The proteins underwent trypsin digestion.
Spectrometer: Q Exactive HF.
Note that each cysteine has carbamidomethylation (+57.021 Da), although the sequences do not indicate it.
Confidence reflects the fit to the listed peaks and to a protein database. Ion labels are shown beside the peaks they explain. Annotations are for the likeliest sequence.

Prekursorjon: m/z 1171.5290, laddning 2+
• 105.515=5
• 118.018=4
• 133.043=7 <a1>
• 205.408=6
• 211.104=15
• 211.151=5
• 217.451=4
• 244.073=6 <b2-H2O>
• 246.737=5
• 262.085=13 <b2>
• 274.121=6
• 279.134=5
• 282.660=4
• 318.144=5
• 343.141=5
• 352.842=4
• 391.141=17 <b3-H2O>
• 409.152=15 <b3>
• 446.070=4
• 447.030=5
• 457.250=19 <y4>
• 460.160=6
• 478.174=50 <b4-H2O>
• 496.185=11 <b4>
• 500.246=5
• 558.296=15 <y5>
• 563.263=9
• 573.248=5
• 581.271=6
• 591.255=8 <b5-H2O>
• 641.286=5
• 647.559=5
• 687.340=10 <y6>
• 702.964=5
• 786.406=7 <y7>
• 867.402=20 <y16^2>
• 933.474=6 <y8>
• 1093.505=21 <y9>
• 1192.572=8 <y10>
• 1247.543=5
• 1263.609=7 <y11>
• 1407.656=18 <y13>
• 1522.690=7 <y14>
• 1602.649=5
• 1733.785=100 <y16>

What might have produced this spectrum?
CTFSIPNDGSAVCFVETPQGR
Posterior probability: 99%

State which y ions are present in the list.
y4, y5, y6, y7, y8, y9, y10, y11, y13, y14 and y16.

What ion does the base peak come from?
The signal at m/z 1733.785 is annotated y16: the last 16 residues (PNDGSAVCFVETPQGR), charge 1+.

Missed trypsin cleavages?
No missed sites.